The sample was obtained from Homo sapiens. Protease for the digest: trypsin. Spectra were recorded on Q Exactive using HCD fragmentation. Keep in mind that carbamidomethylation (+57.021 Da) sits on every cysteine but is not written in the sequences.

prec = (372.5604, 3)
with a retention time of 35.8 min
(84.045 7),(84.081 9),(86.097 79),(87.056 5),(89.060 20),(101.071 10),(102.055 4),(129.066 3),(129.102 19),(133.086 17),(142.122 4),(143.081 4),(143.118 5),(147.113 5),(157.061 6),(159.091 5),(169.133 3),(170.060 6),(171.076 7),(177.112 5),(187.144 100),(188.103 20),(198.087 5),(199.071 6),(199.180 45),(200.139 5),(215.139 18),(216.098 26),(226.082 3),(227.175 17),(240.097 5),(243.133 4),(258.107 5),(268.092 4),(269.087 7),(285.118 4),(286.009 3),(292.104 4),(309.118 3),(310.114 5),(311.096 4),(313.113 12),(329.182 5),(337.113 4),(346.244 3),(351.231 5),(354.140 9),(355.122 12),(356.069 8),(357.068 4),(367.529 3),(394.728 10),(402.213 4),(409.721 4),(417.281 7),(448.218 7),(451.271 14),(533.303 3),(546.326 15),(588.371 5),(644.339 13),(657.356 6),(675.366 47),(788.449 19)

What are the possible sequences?
TILLEEAKAK
Certainty: confident, 99%

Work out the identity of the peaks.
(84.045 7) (imm(E-18)),(84.081 9) (imm(K-17)),(86.097 79) (imm(L/I)),(87.056 5) (n/a),(89.060 20) (n/a),(101.071 10) (n/a),(102.055 4) (imm(E)),(129.066 3) (n/a),(129.102 19) (y1-18),(133.086 17) (n/a),(142.122 4) (n/a),(143.081 4) (n/a),(143.118 5) (n/a),(147.113 5) (y1),(157.061 6) (n/a),(159.091 5) (n/a),(169.133 3) (n/a),(170.060 6) (n/a),(171.076 7) (n/a),(177.112 5) (n/a),(187.144 100) (a2),(188.103 20) (n/a),(198.087 5) (n/a),(199.071 6) (n/a),(199.180 45) (int IL-28),(200.139 5) (y2-18),(215.139 18) (b2),(216.098 26) (n/a),(226.082 3) (n/a),(227.175 17) (int IL),(240.097 5) (n/a),(243.133 4) (int LE),(258.107 5) (n/a),(268.092 4) (n/a),(269.087 7) (n/a),(285.118 4) (n/a),(286.009 3) (n/a),(292.104 4) (n/a),(309.118 3) (n/a),(310.114 5) (n/a),(311.096 4) (n/a),(313.113 12) (n/a),(329.182 5) (y6-18(2+)),(337.113 4) (n/a),(346.244 3) (y3),(351.231 5) (n/a),(354.140 9) (n/a),(355.122 12) (n/a),(356.069 8) (n/a),(357.068 4) (n/a),(367.529 3) (n/a),(394.728 10) (y7(2+)),(402.213 4) (n/a),(409.721 4) (n/a),(417.281 7) (y4),(448.218 7) (n/a),(451.271 14) (y8(2+)),(533.303 3) (n/a),(546.326 15) (y5),(588.371 5) (n/a),(644.339 13) (n/a),(657.356 6) (y6-18),(675.366 47) (y6),(788.449 19) (y7)

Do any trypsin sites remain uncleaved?
Number missed: 1, directly after K8.